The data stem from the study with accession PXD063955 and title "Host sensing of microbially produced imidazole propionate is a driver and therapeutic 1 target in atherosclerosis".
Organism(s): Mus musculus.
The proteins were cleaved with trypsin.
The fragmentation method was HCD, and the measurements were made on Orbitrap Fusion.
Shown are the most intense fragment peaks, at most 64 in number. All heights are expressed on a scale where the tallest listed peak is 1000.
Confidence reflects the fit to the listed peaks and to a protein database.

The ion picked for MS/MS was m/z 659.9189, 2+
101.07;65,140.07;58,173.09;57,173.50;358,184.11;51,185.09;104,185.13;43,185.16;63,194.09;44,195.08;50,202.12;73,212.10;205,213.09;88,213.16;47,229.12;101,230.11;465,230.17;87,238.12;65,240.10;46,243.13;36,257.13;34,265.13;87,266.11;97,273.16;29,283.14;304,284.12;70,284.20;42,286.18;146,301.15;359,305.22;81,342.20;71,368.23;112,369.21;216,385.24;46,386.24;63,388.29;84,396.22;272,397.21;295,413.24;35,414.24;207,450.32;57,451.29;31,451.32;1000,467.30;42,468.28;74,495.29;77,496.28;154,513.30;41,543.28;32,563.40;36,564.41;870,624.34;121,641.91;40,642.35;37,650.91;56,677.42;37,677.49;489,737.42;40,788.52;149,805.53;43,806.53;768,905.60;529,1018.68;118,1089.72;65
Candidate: QTALVELLK(tmtpro)
Assignment confidence: 0.99
Modifications: a TMTpro tag on K9
Error: +3.0 ppm
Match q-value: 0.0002
Observed mass: 1317.823 Da
Residues the ladder does not order: Q1-T2
Peak assignments: 451.32 (y1+), 564.41 (y2+), 806.53 (y4+), 905.60 (y5+), 677.49 (y3+), 230.11 (b2+), 301.15 (b3+), 283.14 (b3-H2O+), 397.21 (b4-NH3+), 396.22 (b4-H2O+), 414.24 (b4+), 212.10 (b2-H2O+), 496.28 (b5-NH3+), 788.52 (y4-H2O+), 286.18 (internal TAL), 624.34 (b6-H2O+), 1018.68 (y6+), 229.12 (internal VE), 213.09 (b2-NH3+), 305.22 (whole tag), 495.29 (b5-H2O+), 202.12 (a2+), 342.20 (internal LVE), 284.12 (b3-NH3+), 1089.72 (y7+), 101.07 (a1+), 185.16 (internal LV-CO), 386.24 (a4+), 173.09 (internal TA), 650.91 (parent-H2O++), 213.16 (internal LV), 385.24 (internal TALV), 185.13 (internal AL), 284.20 (internal ALV), 513.30 (b5+), 737.42 (b7-H2O+), 642.35 (b6+), 243.13 (internal EL), 413.24 (internal ALVE), 273.16 (a3+)